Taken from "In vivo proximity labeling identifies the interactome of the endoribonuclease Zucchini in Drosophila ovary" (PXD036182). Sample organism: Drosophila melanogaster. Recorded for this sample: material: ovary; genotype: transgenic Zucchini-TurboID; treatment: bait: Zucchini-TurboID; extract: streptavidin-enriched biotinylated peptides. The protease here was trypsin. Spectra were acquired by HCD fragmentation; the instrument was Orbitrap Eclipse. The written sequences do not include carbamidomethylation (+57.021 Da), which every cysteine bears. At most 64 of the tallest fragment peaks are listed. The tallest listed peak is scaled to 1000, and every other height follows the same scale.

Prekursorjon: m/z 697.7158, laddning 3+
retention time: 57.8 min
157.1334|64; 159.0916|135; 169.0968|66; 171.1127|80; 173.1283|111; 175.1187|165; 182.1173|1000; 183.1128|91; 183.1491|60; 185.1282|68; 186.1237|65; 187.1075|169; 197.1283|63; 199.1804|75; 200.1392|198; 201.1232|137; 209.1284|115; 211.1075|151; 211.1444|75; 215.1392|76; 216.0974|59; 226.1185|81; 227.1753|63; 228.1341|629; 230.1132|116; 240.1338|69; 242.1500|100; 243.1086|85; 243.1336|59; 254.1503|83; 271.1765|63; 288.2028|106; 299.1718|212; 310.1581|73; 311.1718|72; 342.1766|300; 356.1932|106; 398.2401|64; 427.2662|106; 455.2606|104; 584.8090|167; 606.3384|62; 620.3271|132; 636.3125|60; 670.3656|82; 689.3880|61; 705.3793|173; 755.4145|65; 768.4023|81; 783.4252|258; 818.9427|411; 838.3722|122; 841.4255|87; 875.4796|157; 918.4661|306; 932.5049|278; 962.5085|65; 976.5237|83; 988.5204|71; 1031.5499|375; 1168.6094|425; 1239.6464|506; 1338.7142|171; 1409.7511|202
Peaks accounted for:
157.1334 → internal IA-CO
171.1127 → internal VA
173.1283 → internal IS-CO
175.1187 → y1
183.1128 → internal IS-H2O
185.1282 → internal IA
200.1392 → a2
201.1232 → internal IS
209.1284 → y3++
211.1075 → b2-NH3
215.1392 → internal EL-CO
228.1341 → b2
242.1500 → internal IAG
243.1086 → internal QN
243.1336 → internal EL
271.1765 → y2-NH3
288.2028 → y2
299.1718 → internal NIA
342.1766 → b3
356.1932 → internal QNI
427.2662 → a4
455.2606 → b4
584.8090 → y10++
620.3271 → y11++
705.3793 → y13++
783.4252 → y15++
818.9427 → y16++
875.4796 → y17++
918.4661 → y8
932.5049 → y18++
1031.5499 → y9
1168.6094 → y10
1239.6464 → y11
1338.7142 → y12
1409.7511 → y13
Peptide candidates:
1. VQNIAGVAVAHIN(-nh3)GFISELR (confidence 0.65)
2. something else (confidence 0.35)
Observed mass: 2090.126 Da